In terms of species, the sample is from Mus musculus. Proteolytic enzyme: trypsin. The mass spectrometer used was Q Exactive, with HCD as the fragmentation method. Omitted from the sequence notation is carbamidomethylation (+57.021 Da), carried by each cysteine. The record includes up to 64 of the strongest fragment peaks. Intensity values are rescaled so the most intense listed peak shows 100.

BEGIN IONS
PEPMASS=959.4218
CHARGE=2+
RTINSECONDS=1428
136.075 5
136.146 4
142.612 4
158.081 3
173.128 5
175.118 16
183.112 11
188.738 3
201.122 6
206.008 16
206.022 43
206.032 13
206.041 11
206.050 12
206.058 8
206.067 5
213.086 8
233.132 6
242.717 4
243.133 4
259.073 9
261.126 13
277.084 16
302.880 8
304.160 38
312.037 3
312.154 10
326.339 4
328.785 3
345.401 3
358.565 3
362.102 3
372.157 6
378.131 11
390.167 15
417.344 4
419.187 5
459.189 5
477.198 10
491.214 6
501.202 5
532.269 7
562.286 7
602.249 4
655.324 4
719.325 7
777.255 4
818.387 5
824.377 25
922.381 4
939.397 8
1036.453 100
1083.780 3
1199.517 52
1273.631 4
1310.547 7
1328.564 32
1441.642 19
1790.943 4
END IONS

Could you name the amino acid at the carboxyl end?
Arginine, written R.

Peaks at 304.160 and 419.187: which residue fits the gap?
They sit 115.027 apart, and that matches aspartate (D) (residue mass 115.027).

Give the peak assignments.
175.118 is y1, 304.160 is y2, 419.187 is y3, 532.269 is y4, 824.377 is y6, 939.397 is y7, 1036.453 is y8, 1199.517 is y9, 1328.564 is y10, 1441.642 is y11, 201.122 is b2, 477.198 is b4, 719.325 is b6, 922.381 is y7-NH3, 1310.547 is y10-H2O, 183.112 is b2-H2O, 312.154 is b3-H2O, 459.189 is b4-H2O, 655.324 is b6-CH4SO, 818.387 is b7-CH4SO, 173.128 is a2, 213.086 is internal-PD, 233.132 is internal-M(ox)L-CO, 243.133 is internal-LE, 259.073 is internal-EM(ox)-H2O, 261.126 is internal-M(ox)L, 277.084 is internal-EM(ox), 372.157 is internal-EM(ox)L-H2O, 378.131 is internal-TEM(ox), 390.167 is internal-EM(ox)L, 491.214 is internal-TEM(ox)L, 136.075 is Y immonium

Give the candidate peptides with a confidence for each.
  VTEM(ox)LEYPDYELDER (almost certain)

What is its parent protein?
Titin (Ttn, A2ASS6), residues 31916 to 31930.